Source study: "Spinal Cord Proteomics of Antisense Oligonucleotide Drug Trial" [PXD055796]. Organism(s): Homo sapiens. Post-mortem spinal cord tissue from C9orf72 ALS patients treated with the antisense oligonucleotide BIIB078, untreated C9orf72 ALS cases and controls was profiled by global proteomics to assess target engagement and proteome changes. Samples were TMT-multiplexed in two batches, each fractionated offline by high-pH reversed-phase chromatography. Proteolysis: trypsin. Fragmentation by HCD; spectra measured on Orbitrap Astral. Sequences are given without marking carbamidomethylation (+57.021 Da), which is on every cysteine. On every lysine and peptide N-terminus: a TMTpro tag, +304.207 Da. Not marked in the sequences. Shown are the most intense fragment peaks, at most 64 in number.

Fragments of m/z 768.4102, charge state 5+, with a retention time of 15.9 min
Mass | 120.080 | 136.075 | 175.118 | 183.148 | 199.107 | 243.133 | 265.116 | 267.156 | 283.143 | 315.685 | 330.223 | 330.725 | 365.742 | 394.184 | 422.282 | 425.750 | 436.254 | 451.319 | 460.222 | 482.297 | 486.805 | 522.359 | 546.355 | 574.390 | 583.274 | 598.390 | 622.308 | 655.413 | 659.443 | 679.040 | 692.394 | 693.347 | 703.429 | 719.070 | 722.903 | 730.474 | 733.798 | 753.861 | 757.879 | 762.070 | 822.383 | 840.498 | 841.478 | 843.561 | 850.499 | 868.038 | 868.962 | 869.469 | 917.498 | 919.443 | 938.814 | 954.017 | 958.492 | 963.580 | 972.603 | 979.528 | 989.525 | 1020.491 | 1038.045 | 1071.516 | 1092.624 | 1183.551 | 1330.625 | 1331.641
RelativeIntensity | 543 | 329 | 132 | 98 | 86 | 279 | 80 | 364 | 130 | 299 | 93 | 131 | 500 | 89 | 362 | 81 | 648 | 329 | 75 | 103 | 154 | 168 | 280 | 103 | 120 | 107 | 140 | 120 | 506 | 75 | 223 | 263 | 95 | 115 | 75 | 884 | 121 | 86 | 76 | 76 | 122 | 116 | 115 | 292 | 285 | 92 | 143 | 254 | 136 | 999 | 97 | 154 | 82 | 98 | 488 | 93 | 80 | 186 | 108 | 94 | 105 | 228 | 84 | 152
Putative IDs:
* LVGEFLEVTCINPTFICDHPQIMSPLAK (confidence 0.90)
Chemical formula: C161[13C]14H279N37[15N]4O48S3
Calculated mass: 3837.0164 Da
Precursor mass error: -0.5 ppm
Taxon: Homo sapiens
Order taken from the database: L1-G3, V8-L26
Explained peaks: 120.08 -> F immonium | 451.32 -> y1 | 522.36 -> y2 | 574.39 -> b3 | 703.43 -> b4 | 850.50 -> b5 | 963.58 -> b6 | 1092.62 -> b7